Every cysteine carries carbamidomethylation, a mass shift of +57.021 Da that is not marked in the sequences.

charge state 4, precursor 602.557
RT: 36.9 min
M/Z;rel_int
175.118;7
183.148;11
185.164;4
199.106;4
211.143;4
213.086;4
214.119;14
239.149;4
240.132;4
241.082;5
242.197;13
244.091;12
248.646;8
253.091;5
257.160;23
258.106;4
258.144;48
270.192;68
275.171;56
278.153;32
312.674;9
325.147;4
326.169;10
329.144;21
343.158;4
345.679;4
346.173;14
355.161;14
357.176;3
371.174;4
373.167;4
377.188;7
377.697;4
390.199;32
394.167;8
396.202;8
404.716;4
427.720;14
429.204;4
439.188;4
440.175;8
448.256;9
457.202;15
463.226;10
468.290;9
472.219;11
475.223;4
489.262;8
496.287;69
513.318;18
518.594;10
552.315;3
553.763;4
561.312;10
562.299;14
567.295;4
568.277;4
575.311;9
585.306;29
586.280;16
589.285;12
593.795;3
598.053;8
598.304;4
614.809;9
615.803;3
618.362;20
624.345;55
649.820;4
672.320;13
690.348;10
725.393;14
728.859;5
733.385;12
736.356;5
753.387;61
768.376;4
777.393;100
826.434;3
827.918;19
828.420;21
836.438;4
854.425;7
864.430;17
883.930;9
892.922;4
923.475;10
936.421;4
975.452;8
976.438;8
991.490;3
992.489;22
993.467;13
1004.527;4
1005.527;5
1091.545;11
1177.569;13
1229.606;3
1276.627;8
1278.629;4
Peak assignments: 278.153 y2, 448.256 y4, 618.362 y6, 733.385 y7, 864.430 y8, 992.489 y9, 1091.545 y10, 614.809 y11++, 672.320 y12++, 728.859 y13++, 777.393 y14++, 518.594 y14+++, 827.918 y15++, 270.192 b2, 496.287 b4, 248.646 b4++, 624.345 b5, 312.674 b5++, 753.387 b6, 854.425 b7, 427.720 b7++, 975.452 y9-NH3, 768.376 y14-H2O++, 883.930 y16-NH3++, 175.118 b3-H2O++, 240.132 b4-NH3++, 736.356 b6-NH3, 836.438 b7-H2O, 649.820 b11-H2O++, 242.197 a2, 468.290 a4, 725.393 a6, 826.434 a7, 598.053 precursor-H2O++++, 598.304 precursor-NH3++++, 183.148 internal-IP-CO, 199.106 internal-TP, 211.143 internal-IP, 253.091 internal-DH, 258.106 internal-EQ, 326.169 internal-PID, 355.161 internal-PEQ, 357.176 internal-DGLA, 463.226 internal-PIDH, 562.299 internal-PIDHV, 828.420 y15++ M+1
Plausible peptides:
  RIPEQETPIDHVQMDGLAVMK 99%
PTMs: none
Theoretical neutral mass: 2406.2036 Da
Protein match: Eukaryotic translation initiation factor 3 subunit H (NEZAVI_LOCUS480, A0A9P0H0U4)
Position in protein: 4-24
Measured neutral mass: 2406.199 Da

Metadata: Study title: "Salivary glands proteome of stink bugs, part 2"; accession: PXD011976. This sample is of Nezara viridula origin. Salivary glands from four mature females dissected, crushed and sonicated in extraction buffer; reduced, alkylated, cleaned up with a 2D Clean-Up Kit, digested in solution with trypsin; LC-MS/MS on Q Exactive Plus, positive ion mode. The sample: material: salivary glands; sex and stage: mature female; extract: soluble protein extract, trypsin digest. The digestion used trypsin. The data come from Q Exactive Plus.